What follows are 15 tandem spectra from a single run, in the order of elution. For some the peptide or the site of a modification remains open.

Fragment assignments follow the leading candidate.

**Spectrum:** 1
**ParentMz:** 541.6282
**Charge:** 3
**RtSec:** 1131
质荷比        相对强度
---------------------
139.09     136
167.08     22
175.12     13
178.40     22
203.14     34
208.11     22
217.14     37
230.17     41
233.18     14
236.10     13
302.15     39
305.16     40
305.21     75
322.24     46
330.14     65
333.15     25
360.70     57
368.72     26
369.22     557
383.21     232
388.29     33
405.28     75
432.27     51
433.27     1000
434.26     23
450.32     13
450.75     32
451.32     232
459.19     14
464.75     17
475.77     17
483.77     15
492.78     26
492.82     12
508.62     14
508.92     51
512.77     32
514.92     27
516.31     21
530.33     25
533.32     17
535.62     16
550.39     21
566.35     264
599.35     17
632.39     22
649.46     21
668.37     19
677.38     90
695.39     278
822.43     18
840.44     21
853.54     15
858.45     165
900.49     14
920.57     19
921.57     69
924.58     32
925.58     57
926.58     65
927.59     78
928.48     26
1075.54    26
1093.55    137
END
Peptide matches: unknown

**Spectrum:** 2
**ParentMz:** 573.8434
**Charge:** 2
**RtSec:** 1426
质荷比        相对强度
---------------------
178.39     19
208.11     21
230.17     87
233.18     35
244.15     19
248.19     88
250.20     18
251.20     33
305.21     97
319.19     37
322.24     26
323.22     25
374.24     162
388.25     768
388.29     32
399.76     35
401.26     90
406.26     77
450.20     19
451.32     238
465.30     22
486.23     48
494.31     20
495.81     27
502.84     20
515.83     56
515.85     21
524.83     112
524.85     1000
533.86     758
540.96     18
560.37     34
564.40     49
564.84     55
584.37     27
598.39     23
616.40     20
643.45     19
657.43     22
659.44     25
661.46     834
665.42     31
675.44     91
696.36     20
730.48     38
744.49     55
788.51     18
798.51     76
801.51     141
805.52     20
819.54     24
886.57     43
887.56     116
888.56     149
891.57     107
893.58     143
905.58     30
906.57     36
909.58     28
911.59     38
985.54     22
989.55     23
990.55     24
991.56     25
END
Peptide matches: unidentified

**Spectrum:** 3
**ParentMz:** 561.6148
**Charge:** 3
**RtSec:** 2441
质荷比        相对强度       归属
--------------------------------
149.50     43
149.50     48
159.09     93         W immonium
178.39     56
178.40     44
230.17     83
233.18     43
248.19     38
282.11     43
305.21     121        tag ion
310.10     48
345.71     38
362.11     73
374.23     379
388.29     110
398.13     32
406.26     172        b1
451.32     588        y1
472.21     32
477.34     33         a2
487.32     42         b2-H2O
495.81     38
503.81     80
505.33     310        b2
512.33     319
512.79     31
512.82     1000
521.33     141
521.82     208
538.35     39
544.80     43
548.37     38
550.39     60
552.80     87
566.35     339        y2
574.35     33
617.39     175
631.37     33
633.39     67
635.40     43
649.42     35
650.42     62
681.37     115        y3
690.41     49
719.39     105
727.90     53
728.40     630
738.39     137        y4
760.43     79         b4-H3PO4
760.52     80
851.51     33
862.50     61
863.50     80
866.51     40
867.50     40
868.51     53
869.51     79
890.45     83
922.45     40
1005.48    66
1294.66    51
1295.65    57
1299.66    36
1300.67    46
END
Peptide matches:
1) (+304.21)-TVWS(+79.97)SGDDK(+304.21): leaning
2) (+304.21)-TVWSS(+79.97)GDDK(+304.21): doubtful
Same sequence; the site is what is uncertain.
Protein's organism: Homo sapiens

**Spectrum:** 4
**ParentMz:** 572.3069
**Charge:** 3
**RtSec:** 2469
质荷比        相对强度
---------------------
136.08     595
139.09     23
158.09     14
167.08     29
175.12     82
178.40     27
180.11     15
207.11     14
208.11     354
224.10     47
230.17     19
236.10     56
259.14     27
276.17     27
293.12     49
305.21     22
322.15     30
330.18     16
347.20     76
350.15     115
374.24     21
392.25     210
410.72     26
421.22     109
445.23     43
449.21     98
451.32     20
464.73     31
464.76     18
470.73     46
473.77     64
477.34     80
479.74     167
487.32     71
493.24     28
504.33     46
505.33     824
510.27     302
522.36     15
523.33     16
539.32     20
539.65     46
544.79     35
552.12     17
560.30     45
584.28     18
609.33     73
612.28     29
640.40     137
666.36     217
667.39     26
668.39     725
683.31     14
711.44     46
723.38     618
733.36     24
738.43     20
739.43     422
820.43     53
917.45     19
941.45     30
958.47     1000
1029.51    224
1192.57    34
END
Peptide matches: no reliable match

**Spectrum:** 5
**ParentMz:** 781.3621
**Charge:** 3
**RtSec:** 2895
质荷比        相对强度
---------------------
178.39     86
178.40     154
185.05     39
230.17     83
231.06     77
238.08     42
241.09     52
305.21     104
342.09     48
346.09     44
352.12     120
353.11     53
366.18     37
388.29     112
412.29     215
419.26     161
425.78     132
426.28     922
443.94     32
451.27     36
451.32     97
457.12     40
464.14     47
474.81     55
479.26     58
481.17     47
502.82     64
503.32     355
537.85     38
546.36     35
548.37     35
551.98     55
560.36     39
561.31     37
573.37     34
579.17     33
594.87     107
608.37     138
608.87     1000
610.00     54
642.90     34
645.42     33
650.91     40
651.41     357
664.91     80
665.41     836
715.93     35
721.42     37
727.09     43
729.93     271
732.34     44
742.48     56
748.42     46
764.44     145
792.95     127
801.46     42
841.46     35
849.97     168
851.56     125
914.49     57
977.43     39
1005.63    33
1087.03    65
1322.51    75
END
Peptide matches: not identified

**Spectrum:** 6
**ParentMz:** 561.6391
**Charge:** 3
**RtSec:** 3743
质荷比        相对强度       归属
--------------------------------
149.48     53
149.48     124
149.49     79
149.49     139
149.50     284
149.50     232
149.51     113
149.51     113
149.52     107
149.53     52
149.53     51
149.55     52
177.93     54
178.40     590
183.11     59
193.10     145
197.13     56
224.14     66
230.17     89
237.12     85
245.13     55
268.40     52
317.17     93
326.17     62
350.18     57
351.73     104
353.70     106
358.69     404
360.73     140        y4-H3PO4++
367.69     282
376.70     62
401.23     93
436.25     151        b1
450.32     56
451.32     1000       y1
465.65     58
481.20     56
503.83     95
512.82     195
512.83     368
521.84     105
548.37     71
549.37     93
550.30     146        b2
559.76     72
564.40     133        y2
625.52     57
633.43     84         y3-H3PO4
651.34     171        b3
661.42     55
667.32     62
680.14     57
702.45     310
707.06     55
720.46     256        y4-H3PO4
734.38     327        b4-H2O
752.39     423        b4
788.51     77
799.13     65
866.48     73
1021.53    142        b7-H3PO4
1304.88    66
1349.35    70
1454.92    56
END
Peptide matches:
1) (+304.21)-MNTTLSS(+79.97)LK(+304.21): leaning
2) (+304.21)-MNTTLS(+79.97)SLK(+304.21): doubtful
Same sequence; the site is what is uncertain.
Protein's organism: Homo sapiens

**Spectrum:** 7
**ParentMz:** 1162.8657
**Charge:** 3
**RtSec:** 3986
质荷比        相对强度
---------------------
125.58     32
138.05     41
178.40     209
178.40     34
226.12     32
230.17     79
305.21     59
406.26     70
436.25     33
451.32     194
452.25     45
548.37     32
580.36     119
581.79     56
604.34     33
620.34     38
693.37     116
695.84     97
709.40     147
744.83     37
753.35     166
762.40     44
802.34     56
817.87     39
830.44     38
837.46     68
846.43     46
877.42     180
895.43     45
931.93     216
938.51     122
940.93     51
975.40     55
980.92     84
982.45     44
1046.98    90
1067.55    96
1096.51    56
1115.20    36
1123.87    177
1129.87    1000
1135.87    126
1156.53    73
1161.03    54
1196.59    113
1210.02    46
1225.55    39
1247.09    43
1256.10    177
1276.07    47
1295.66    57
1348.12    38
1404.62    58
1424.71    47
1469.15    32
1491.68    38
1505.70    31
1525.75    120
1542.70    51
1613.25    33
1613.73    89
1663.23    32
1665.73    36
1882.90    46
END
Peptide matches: no reliable match

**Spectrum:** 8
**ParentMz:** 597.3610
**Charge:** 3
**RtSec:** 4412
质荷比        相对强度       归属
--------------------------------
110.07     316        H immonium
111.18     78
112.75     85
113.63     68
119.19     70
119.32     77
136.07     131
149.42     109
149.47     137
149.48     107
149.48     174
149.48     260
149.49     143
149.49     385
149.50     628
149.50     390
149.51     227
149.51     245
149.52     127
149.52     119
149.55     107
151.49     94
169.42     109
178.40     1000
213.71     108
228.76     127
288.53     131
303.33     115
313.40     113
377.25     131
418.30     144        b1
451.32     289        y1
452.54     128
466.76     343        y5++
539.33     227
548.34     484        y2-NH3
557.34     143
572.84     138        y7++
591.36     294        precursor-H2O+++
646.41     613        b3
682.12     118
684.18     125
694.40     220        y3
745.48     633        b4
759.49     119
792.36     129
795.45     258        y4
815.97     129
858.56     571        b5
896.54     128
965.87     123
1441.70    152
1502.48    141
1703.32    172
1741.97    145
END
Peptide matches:
1) (+304.21)-LLDVIHTENK(+304.21): confident
Mass error: +0.9 ppm
Protein's organism: Homo sapiens

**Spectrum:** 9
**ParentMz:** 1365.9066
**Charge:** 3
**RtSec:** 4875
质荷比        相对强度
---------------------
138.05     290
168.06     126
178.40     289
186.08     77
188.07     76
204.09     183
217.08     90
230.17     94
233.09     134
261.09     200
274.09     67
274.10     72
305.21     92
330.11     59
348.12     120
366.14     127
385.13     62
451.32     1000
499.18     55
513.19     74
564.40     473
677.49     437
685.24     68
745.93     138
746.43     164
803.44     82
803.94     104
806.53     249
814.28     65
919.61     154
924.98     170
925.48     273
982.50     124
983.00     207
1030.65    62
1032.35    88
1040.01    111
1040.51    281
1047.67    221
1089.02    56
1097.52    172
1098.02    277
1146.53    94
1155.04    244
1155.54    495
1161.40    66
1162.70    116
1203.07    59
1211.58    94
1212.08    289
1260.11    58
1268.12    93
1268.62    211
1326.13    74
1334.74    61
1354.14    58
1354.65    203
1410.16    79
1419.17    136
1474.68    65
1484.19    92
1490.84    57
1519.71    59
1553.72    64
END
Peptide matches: not identified

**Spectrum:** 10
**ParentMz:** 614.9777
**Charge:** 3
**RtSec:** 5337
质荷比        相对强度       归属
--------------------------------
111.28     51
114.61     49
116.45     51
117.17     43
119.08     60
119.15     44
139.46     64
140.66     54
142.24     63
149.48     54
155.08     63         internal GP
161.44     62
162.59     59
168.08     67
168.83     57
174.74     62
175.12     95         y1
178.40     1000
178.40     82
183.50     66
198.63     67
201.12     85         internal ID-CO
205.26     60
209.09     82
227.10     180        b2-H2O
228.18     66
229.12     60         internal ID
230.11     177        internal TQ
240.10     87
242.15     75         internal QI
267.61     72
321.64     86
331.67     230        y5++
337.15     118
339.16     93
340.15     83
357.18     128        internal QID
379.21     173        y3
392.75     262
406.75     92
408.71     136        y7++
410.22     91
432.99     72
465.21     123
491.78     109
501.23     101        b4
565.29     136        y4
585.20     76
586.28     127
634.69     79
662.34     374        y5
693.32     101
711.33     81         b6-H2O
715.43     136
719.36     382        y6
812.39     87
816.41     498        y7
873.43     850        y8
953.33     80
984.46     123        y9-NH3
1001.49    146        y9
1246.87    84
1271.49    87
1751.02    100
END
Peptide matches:
1) (+42.01)-TTQQIDLQGPGPWGFR: confident
Mass error: +2.8 ppm
Protein's organism: Homo sapiens

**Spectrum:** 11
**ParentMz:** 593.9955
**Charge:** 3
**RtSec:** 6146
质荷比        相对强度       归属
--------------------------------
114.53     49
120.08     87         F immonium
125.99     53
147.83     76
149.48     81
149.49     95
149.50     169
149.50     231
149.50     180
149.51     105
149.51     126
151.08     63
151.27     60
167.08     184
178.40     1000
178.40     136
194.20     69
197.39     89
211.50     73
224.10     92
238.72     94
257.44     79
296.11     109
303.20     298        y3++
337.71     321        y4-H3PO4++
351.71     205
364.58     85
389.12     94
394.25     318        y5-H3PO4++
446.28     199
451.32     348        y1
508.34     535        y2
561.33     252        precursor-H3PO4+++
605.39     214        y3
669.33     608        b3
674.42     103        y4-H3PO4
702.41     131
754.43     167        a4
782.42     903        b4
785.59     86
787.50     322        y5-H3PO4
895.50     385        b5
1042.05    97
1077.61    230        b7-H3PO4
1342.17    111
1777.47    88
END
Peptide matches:
1) (+304.21)-C(+57.02)FGLLLS(+79.97)PGK(+304.21): confident
Mass error: -0.3 ppm
Protein's organism: Homo sapiens

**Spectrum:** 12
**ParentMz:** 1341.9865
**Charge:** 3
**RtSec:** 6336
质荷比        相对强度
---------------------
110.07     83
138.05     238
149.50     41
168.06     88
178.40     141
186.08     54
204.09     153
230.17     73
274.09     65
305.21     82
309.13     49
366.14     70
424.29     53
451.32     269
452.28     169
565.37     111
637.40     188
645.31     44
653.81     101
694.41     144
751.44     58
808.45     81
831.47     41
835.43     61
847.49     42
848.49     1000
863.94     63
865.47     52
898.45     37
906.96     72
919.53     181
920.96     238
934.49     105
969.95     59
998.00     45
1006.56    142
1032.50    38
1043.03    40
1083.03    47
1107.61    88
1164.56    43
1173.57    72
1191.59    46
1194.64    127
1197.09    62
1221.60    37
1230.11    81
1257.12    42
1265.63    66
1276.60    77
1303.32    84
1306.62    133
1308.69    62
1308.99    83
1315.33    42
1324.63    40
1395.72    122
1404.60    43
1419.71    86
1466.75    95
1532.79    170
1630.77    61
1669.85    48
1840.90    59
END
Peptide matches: not identified

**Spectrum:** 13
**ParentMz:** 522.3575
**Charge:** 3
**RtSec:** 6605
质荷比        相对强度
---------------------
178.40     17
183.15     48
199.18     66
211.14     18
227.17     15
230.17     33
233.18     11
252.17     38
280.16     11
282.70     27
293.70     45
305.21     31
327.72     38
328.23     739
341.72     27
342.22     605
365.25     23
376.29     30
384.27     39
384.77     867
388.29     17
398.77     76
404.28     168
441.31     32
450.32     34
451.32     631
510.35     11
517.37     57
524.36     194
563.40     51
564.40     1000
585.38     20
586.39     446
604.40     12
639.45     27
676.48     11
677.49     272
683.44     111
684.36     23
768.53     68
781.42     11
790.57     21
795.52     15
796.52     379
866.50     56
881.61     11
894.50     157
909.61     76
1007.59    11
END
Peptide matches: no reliable match

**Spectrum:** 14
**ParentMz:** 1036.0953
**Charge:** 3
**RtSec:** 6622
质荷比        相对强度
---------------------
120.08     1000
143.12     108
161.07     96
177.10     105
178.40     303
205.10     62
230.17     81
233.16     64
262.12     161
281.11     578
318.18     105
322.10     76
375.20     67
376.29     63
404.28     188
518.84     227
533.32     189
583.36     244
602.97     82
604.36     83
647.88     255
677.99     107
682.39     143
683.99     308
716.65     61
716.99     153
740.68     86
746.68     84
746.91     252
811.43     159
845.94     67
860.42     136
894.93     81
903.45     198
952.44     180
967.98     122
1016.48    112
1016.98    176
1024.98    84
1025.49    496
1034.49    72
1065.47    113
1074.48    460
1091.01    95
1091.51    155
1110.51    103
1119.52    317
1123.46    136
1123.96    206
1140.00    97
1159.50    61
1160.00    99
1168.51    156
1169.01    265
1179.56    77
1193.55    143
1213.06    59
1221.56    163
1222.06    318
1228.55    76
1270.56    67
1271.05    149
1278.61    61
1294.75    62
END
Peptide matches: no confident match

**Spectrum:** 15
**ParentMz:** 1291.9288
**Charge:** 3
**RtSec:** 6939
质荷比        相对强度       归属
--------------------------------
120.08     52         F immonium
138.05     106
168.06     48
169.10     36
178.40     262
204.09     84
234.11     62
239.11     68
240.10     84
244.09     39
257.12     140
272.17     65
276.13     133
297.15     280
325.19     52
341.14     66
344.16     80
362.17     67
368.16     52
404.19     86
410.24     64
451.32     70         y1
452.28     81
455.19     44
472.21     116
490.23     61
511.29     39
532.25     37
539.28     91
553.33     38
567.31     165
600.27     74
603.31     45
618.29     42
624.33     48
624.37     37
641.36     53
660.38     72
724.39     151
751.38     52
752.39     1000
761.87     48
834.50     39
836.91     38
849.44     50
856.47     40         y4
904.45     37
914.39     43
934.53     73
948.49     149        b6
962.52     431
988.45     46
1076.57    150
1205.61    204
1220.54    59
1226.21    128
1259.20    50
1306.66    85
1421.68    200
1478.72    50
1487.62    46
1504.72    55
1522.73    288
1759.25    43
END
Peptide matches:
1) (+304.21)-ELDQGTPQYMENMEQVFEQC(+57.02)QQFEEK(+304.21): tentative

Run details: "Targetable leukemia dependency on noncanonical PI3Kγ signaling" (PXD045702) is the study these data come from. Sample organism: Homo sapiens. The sample: extract: phosphopeptide enrichment (Fe-NTA). enzyme=trypsin. Instrument used: Orbitrap Fusion Lumos. Fragmentation used: HCD.